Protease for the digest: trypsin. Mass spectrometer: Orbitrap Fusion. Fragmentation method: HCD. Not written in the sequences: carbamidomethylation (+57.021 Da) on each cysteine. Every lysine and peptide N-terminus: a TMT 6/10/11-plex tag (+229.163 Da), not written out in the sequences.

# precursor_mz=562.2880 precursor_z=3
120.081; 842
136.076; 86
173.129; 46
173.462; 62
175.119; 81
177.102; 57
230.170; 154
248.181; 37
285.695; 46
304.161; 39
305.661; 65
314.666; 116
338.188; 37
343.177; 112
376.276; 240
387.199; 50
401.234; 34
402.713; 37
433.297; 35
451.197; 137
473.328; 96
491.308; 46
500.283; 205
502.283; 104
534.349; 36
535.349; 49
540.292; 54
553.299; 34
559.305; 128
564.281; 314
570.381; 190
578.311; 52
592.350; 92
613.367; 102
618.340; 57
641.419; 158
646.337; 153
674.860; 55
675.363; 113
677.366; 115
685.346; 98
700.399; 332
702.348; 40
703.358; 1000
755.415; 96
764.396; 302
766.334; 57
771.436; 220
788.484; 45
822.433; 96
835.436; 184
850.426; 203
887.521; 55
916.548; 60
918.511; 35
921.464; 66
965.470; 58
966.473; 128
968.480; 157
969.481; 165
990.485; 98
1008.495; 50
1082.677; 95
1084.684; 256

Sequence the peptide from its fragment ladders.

Since the precursor at m/z 562.2880 has charge 3+, its neutral mass is 1683.842 Da.

Take water plus a proton (19.018) as the start and read the y series from the C-terminus:
y1 175.119: +156.101 = R
y2 304.161: +129.042 = E
y3 451.197: +147.036 = M(+15.99)
y4 564.281: +113.084 = L/I
y5 677.366: +113.085 = L/I
y6 764.396: +87.030 = S
y7 835.436: +71.040 = A
MH+ - last y ion: 849.41 = a gap (residues unknown)

For the b series, read from the N-terminus and start from a proton (1.007):
b? 401.234: +400.227 = maybe G + N, after taking off the terminal +229.16; order not shown
b? 502.283: +101.049 = T
b? 559.305: +57.022 = G
b? 646.337: +87.032 = S
b? 703.358: +57.021 = G
b? 850.426: +147.068 = F
b? 921.464: +71.038 = A
b? 1008.495: +87.031 = S

From these steps alone: {400.227}TGSGFASLLM[+15.9949]ER. L is written for L/I.

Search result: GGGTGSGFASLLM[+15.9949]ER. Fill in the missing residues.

- [+229.1629]-GGG: calculated 400.227, observed 400.227
Whole peptide: calculated 1683.845 Da, measured 1683.842.

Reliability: confident, 99%
Annotation: 120.081: immonium F, 175.119: y1, 230.170: tag ion, 304.161: y2, 387.199: y3-CH4SO, 401.234: b3, 451.197: y3, 500.283: y4-CH4SO, 502.283: b4, 559.305: b5, 564.281: y4, 613.367: y5-CH4SO, 618.340: a6, 646.337: b6, 675.363: a7, 677.366: y5, 685.346: b7-H2O, 700.399: y6-CH4SO, 703.358: b7, 764.396: y6, 771.436: y7-CH4SO, 822.433: a8, 835.436: y7, 850.426: b8, 918.511: y8-CH4SO, 921.464: b9, 965.470: y8-NH3, 990.485: b10-H2O, 1008.495: b10